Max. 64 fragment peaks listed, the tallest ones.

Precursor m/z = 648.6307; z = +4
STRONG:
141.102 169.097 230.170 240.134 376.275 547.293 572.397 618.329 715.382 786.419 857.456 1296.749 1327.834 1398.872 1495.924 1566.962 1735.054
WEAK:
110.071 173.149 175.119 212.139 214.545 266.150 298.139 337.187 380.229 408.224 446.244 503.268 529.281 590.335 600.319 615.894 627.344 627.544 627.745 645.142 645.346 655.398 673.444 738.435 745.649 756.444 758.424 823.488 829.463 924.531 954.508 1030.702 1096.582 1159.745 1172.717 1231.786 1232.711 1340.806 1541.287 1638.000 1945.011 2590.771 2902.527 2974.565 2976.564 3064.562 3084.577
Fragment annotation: 376.275 is y1+; 572.397 is y3+; 673.444 is y4+; 1030.702 is y5+; 1159.745 is y6+; 615.894 is y7++; 1327.834 is y8+; 1398.872 is y9+; 1495.924 is y10+; 1566.962 is y11+; 1638.000 is y12+; 1735.054 is y13+; 446.244 is b2+; 547.293 is b3+; 618.329 is b4+; 715.382 is b5+; 786.419 is b6+; 857.456 is b7+; 954.508 is b8+; 1096.582 is b10+; 529.281 is b3-H2O+; 600.319 is b4-H2O+; 590.335 is a4+; 758.424 is a6+; 829.463 is a7+; 141.102 is int(AP-CO); 169.097 is int(AP); 240.134 is int(APA); 266.150 is int(PAP); 298.139 is int(PAE); 337.187 is int(PAAP); 408.224 is int(PAAPA); 655.398 is int(PAEK[TMT6plex]); 756.444 is int(PAEK[TMT6plex]T); 823.488 is int(PAPAEK[TMT6plex]); 230.170 is whole tag
Proposed sequence: [TMT6plex]-SETAPAAPAAPAPAEK[TMT6plex]TPVK[TMT6plex], probability 0.99
PTMs: a TMT 6/10/11-plex tag on the N-terminus, a TMT 6/10/11-plex tag on K16 and a TMT 6/10/11-plex tag on K20 | Molecular formula: C108[13C]12H198N25[15N]3O34 | Theoretical neutral mass: 2590.4939 Da | Bond coverage: 17 of 19 | Residues the ladder does not order: S1-E2, P18-V19

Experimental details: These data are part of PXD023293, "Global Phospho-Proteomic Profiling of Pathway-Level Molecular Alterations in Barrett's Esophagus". Sample source (organism): Homo sapiens. The sample: material: esophageal biopsy; multiplexed: Barrett's esophagus, paired adjacent normal and non-Barrett's control biopsies. Protease used: trypsin. Recorded on Q Exactive HF-X. Charge deconvolution was applied to those fragments whose charge was readable.